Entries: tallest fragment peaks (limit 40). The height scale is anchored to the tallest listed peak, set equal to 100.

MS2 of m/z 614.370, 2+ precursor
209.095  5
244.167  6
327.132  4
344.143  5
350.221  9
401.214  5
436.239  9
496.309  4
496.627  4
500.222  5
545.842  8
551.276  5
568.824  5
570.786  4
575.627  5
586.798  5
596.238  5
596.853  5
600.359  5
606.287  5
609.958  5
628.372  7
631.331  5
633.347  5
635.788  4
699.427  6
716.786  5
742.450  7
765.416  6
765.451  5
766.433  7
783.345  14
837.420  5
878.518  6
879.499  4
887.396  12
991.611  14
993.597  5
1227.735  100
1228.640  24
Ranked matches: {"HVLLHVKPER": 0.99}
Modified residues: none | Matched intensity: 48% | Cleavages seen: 7 of 9 | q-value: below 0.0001 | Protein: site-specific DNA-methyltransferase (adenine-specific) (CCNA_00869, A0A0H3C6H9) | Position in protein: 744-753 | Observed mass: 1226.725 Da
Interpreted peaks:
ion	m/z
y3	401.21
y5	628.37
y6	765.45
y7	878.52
y8	991.61
y8 2+	496.31
y9 2+	545.84
b3	350.22
b5	600.36
b6	699.43
precursor	1227.74

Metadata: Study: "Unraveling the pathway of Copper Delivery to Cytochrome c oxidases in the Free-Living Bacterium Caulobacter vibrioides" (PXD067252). This one is from Caulobacter vibrioides NA1000. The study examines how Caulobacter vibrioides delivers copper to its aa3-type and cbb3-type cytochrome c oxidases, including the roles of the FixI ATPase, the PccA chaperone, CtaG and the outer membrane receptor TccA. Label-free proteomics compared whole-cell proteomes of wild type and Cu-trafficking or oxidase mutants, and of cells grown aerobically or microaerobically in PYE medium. Sample conditions: strain: NA1000; material: whole cells. Cleaved with trypsin. The measurements were made on timsTOF Pro.